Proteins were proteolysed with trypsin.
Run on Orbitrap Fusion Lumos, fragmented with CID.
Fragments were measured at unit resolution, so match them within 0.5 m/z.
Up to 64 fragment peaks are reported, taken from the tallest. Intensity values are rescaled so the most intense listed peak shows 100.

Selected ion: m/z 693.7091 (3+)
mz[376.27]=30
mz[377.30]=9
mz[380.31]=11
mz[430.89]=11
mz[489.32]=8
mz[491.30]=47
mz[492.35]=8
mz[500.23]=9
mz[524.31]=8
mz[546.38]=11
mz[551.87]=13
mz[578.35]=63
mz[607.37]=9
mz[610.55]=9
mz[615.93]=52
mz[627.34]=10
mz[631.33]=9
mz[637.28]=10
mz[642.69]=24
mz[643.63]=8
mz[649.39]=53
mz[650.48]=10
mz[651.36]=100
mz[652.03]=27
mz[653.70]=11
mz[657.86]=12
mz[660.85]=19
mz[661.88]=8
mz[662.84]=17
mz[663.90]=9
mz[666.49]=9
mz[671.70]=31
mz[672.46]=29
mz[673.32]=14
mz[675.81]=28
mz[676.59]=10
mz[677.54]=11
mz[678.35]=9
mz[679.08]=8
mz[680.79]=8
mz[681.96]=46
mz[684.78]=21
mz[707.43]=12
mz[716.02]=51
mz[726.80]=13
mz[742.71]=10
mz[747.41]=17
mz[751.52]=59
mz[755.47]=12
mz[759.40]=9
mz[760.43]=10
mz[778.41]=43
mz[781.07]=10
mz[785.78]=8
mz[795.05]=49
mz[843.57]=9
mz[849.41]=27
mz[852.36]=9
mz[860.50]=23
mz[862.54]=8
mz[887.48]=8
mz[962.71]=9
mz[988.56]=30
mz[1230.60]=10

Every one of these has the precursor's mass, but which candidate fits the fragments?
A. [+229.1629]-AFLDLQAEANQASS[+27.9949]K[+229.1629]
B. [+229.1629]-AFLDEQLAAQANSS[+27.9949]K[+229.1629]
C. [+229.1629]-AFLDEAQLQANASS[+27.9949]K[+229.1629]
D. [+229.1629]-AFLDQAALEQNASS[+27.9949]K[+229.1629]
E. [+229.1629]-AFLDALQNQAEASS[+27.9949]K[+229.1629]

The answer is E. The b and y ions that match come to 9 for A, 6 for B, 7 for C, 6 for D and 16 for E.

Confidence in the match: 90%
Fragment ions: 376.27 y_1, 377.30 y_1 13C, 489.32 y_7^2+, 491.30 y_2, 492.35 y_2 13C, 546.38 y_8^2+, 551.87 b_8^2+, 578.35 y_3, 610.55 y_9^2+, 615.93 b_9^2+, 631.33 y_4-18, 649.39 y_4, 650.48 y_4 13C, 651.36 b_10^2+, 716.02 b_11^2+, 747.41 b_5, 751.52 b_12^2+, 778.41 y_5, 795.05 b_13^2+, 849.41 y_6, 852.36 b_14^2+, 860.50 b_6, 988.56 b_7, 1230.60 b_9